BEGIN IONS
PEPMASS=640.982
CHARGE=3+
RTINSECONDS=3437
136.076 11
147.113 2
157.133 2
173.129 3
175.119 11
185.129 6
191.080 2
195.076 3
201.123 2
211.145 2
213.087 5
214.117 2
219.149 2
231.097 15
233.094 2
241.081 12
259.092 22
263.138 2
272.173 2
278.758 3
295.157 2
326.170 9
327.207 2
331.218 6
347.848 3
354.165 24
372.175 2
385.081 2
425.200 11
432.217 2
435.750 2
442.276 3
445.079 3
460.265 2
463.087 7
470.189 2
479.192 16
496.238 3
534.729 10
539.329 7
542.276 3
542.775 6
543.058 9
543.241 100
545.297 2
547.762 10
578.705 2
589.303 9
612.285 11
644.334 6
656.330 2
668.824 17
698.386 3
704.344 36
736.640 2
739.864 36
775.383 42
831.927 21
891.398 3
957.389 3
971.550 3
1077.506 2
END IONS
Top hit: EEIAAALESVGFDEERR
Probability: 99%
Could also be: -
Mods: none; Calculated monoisotopic mass: 1919.9225 Da; Matched intensity: 55%; Cleavages seen: 11 of 16; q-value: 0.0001; Protein: [NU+] prion formation protein 1 (NEW1, Q08972); Organism: Saccharomyces cerevisiae; Measured neutral mass: 1919.924 Da; Order not fixed by the main ion series: S9-F12
Peak labels:
ion	m/z
internal IA-CO	157.133
y1	175.119
internal IA	185.129
internal AAA	214.117
a2	231.097
b2-H2O	241.081
b2	259.092
y4^2	295.157
y2	331.218
b3-H2O	354.165
b3	372.175
b4-H2O	425.200
y3	460.265
b5-H2O	496.238
y9^2	547.762
y4	589.303
y10^2	612.285
y11^2	668.824
y5	704.344
y13^2	739.864
y14^2	775.383
y15^2	831.927
y7-NH3	891.398
y9-NH3	1077.506

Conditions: The sample comes from Saccharomyces cerevisiae. Sample conditions: strain: BY4741; material: cells; genotype: ARD1-protein A tagged; treatment: bait Ard1p (NatA); extract: IgG affinity purification of translating ribosomes (sel-TRAP). The enzyme used for digestion was trypsin. Mass spectrometer: Q Exactive. Fragmentation method: HCD.